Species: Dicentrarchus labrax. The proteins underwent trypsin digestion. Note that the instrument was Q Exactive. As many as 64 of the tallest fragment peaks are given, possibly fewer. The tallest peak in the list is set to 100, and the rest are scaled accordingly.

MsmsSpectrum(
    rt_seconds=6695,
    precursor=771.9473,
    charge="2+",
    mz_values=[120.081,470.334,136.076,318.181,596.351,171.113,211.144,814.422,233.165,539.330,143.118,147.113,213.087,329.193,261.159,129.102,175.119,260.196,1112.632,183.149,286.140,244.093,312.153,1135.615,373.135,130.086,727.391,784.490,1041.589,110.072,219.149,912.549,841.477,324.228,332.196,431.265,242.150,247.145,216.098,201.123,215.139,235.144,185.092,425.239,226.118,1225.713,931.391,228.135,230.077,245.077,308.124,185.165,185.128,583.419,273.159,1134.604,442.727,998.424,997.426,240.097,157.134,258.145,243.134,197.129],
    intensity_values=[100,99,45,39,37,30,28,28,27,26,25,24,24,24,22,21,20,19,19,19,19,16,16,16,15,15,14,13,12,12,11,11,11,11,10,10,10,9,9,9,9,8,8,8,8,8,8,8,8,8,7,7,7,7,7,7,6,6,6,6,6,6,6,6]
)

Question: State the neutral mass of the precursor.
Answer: Neutral mass: 1541.880 Da; formula: (m/z − 1.00728) × 2.

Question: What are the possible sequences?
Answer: AVFLAEQSNIPILK
Est. probability: 99%

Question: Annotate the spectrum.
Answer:
* 120.081 = imm F
* 129.102 = y1-H2O
* 130.086 = y1-NH3
* 143.118 = a2
* 147.113 = y1
* 171.113 = b2
* 260.196 = y2
* 318.181 = b3
* 324.228 = int IPI
* 332.196 = int FLA
* 431.265 = b4
* 470.334 = y4
* 583.419 = y5
* 784.490 = y7
* 912.549 = y8
* 1041.589 = y9
* 1112.632 = y10
* 1225.713 = y11

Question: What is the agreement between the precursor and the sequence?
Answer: Theoretical m/z 771.9481; mass error -1.1 ppm.